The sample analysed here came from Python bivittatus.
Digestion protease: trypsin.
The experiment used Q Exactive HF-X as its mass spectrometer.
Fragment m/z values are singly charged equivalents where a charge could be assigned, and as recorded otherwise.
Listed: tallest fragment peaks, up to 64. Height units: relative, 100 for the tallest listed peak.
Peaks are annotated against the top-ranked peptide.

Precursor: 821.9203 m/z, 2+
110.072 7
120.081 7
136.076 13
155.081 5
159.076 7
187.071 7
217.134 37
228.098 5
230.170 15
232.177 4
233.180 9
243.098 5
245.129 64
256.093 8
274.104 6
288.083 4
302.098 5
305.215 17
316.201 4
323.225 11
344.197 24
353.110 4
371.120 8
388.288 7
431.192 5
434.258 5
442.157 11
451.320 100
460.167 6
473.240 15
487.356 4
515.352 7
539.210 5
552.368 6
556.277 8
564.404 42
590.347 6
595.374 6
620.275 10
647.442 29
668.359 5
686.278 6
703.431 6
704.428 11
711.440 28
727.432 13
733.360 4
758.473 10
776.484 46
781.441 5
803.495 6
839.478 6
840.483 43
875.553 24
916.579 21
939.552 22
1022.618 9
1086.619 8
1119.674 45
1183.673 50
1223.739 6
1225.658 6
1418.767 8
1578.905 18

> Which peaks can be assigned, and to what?
451.320 (y_1), 1183.673 (y_7), 776.484 (y_4-CH4SO), 1119.674 (y_7-CH4SO), 840.483 (y_4), 564.404 (y_2), 647.442 (y_3-CH4SO), 711.440 (y_3), 344.197 (int PFV), 875.553 (y_5-CH4SO), 939.552 (y_5), 305.215 (tag ion), 473.240 (int PFVE), 442.157 (b_5-H2O), 620.275 (int PFVEM[+15.9949]), 1022.618 (y_6-CH4SO), 1086.619 (y_6), 120.081 (F immonium), 159.076 (a_2), 187.071 (b_2), 274.104 (a_3), 686.278 (b_7-H2O), 460.167 (b_5), 302.098 (b_3), 539.210 (b_6-H2O), 288.083 (int DDG), 733.360 (int PFVEM[+15.9949]I)

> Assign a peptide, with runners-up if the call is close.
ADDGTPFVEM[+15.9949]IK[+304.2071]
P(correct): 99%
Other possibilities: none found

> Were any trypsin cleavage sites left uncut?
Missed sites: 0.

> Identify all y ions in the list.
y1, y2, y3, y4, y5, y6 and y7.